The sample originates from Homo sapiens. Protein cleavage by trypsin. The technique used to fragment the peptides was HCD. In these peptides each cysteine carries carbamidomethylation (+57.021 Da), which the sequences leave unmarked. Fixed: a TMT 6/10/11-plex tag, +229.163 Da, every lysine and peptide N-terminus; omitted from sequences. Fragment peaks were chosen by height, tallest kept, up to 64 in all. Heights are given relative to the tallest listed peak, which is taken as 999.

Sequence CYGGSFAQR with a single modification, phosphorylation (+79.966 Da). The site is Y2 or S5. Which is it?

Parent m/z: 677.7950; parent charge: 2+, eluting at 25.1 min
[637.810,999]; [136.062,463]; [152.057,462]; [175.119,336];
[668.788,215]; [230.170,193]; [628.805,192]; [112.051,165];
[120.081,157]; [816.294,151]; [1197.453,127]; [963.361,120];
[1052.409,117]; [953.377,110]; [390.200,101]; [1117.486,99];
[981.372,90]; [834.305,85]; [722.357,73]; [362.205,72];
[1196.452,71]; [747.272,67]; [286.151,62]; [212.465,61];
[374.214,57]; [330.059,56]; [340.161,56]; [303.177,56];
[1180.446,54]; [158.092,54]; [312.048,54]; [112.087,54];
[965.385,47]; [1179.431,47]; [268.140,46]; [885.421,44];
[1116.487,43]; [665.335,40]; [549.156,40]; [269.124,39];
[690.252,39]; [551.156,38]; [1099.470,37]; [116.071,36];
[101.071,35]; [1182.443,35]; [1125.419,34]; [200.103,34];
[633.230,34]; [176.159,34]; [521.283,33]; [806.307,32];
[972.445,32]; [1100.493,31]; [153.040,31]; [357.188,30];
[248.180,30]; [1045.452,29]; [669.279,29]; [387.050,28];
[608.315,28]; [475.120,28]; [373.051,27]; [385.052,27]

Result: site Y2, CY[Phospho]GGSFAQR. Looking at y(6) at 665.335, y(7) at 722.357 and b(4) at 747.272, the match is with Y2, not with S5.

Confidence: 99%
What each peak is: Q immonium at 101.071, R-NH3 immonium at 112.087, F immonium at 120.081, y(1)-NH3 at 158.092, y(1) at 175.119, intact tag at 230.170, y(2)-NH3 at 286.151, y(2) at 303.177, y(3)-NH3 at 357.188, a(1) at 362.205, y(3) at 374.214, b(1) at 390.200, y(4) at 521.283, y(5) at 608.315, prec-H3PO4^2 at 628.805, b(2) at 633.230, y(6) at 665.335, prec-H2O^2 at 668.788, prec-NH3^2 at 669.279, b(3) at 690.252, y(7) at 722.357, b(4) at 747.272, a(5) at 806.307, b(5)-H2O at 816.294, b(5) at 834.305, a(6) at 953.377, b(6)-H2O at 963.361, y(8) at 965.385, b(6) at 981.372, b(7) at 1052.409